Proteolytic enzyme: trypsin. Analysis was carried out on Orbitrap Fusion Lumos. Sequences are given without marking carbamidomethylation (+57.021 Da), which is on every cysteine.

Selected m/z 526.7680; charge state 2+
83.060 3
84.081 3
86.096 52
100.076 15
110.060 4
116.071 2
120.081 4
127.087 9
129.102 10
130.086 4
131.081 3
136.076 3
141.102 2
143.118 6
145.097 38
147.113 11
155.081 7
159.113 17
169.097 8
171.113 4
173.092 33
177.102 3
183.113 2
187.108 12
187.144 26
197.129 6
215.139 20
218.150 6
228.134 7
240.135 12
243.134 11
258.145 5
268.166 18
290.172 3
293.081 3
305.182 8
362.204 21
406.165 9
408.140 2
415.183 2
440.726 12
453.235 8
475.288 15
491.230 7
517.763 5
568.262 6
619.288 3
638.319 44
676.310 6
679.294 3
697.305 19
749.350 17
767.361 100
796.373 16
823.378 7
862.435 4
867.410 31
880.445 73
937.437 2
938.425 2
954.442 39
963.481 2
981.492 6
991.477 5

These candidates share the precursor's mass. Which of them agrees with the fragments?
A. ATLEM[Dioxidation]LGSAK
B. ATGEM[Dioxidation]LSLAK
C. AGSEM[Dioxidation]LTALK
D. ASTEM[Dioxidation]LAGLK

ATLEM[Dioxidation]LGSAK, labeled A.

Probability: 0.90
Fragment ions: 767.361 y7; 880.445 y8; 86.096 immonium L/I; 638.319 y6; 145.097 a2; 173.092 b2; 187.144 int TL-CO; 362.204 y4; 215.139 int TL; 268.166 b3-H2O; 749.350 y7-H2O; 475.288 y5; 440.726 y8 2+; 240.135 int LGS-H2O; 243.134 int LE; 147.113 y1; 129.102 y1-H2O; 406.165 int LEM[Dioxidation]; 305.182 y3; 155.081 b2-H2O; 197.129 int TL-H2O; 143.118 int LG-CO; 981.492 y9; 218.150 y2; 258.145 int LGS; 517.763 parent-H2O 2+; 130.086 y1-NH3; 862.435 y8-H2O; 171.113 int LG; 293.081 int EM[Dioxidation]; 84.081 immonium K-NH3; 963.481 y9-H2O